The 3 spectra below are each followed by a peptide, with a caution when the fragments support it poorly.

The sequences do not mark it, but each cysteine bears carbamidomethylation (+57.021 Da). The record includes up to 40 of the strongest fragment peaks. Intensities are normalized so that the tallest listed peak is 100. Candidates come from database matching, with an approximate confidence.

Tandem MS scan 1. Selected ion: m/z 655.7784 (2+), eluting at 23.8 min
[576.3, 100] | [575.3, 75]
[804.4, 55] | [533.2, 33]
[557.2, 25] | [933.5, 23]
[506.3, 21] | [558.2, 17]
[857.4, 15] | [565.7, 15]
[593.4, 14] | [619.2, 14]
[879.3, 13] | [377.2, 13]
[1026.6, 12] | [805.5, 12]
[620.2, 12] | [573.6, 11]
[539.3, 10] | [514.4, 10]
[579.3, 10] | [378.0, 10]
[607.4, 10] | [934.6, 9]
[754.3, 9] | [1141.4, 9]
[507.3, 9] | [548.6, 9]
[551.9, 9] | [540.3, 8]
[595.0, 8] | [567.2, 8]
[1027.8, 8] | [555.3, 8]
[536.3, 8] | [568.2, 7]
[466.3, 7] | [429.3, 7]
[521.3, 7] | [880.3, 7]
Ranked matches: {"DDFEGQLESDR": "99%"}
Modified residues: none
Fragment annotation:
[576.3, 100] <unassigned> | [575.3, 75] <unassigned>
[804.4, 55] <y7> | [533.2, 33] <unassigned>
[557.2, 25] <unassigned> | [933.5, 23] <y8>
[506.3, 21] <y4> | [558.2, 17] <unassigned>
[857.4, 15] <unassigned> | [565.7, 15] <unassigned>
[593.4, 14] <unassigned> | [619.2, 14] <y5>
[879.3, 13] <unassigned> | [377.2, 13] <y3>
[1026.6, 12] <unassigned> | [805.5, 12] <unassigned>
[620.2, 12] <unassigned> | [573.6, 11] <unassigned>
[539.3, 10] <unassigned> | [514.4, 10] <unassigned>
[579.3, 10] <unassigned> | [378.0, 10] <unassigned>
[607.4, 10] <unassigned> | [934.6, 9] <y8 iso1>
[754.3, 9] <unassigned> | [1141.4, 9] <unassigned>
[507.3, 9] <unassigned> | [548.6, 9] <unassigned>
[551.9, 9] <unassigned> | [540.3, 8] <unassigned>
[595.0, 8] <unassigned> | [567.2, 8] <unassigned>
[1027.8, 8] <unassigned> | [555.3, 8] <unassigned>
[536.3, 8] <a5> | [568.2, 7] <unassigned>
[466.3, 7] <unassigned> | [429.3, 7] <unassigned>
[521.3, 7] <unassigned> | [880.3, 7] <unassigned>

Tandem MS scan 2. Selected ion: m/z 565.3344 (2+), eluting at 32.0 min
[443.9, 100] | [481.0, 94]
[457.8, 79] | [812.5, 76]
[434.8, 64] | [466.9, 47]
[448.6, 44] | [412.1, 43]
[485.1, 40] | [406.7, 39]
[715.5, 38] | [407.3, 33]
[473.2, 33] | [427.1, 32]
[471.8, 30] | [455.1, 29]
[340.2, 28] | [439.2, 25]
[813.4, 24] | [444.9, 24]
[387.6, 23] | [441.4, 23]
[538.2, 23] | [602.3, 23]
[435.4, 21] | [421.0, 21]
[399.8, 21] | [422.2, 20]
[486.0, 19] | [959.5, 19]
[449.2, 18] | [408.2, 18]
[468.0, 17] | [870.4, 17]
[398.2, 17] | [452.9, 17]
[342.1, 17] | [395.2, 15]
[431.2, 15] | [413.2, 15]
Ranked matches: {"VAPFTLGPSLK": "70%"}
Fragment annotation:
[443.9, 100] <unassigned> | [481.0, 94] <unassigned>
[457.8, 79] <unassigned> | [812.5, 76] <unassigned>
[434.8, 64] <unassigned> | [466.9, 47] <unassigned>
[448.6, 44] <unassigned> | [412.1, 43] <unassigned>
[485.1, 40] <unassigned> | [406.7, 39] <unassigned>
[715.5, 38] <y7> | [407.3, 33] <unassigned>
[473.2, 33] <unassigned> | [427.1, 32] <unassigned>
[471.8, 30] <unassigned> | [455.1, 29] <unassigned>
[340.2, 28] <unassigned> | [439.2, 25] <unassigned>
[813.4, 24] <unassigned> | [444.9, 24] <unassigned>
[387.6, 23] <unassigned> | [441.4, 23] <unassigned>
[538.2, 23] <unassigned> | [602.3, 23] <unassigned>
[435.4, 21] <unassigned> | [421.0, 21] <unassigned>
[399.8, 21] <unassigned> | [422.2, 20] <unassigned>
[486.0, 19] <unassigned> | [959.5, 19] <y9>
[449.2, 18] <unassigned> | [408.2, 18] <unassigned>
[468.0, 17] <unassigned> | [870.4, 17] <b9>
[398.2, 17] <unassigned> | [452.9, 17] <unassigned>
[342.1, 17] <unassigned> | [395.2, 15] <unassigned>
[431.2, 15] <unassigned> | [413.2, 15] <unassigned>

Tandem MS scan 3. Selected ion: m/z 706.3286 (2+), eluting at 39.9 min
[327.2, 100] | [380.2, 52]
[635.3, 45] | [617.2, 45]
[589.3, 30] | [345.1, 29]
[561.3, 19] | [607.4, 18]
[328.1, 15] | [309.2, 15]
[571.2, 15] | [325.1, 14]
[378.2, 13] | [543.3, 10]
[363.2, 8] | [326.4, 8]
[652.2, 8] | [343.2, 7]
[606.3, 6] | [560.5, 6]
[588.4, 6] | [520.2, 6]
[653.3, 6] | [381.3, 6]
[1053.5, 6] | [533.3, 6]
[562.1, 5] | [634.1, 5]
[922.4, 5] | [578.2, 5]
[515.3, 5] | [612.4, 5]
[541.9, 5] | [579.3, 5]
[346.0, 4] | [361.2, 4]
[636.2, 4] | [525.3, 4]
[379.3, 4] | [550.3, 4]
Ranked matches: none found

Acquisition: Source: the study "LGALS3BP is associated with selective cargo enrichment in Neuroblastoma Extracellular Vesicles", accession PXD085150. Sample: Homo sapiens. Small EVs from 48 h conditioned medium isolated by differential ultracentrifugation; cells lysed in RIPA. SP3 digestion with trypsin, nanoLC (PepMap C18, 65 min) on Orbitrap Fusion, label-free quantification in Proteome Discoverer. The protein sample was treated with trypsin for digestion. Measurements were performed with LTQ Orbitrap Elite as the instrument. Fragment tolerance: 0.5 m/z.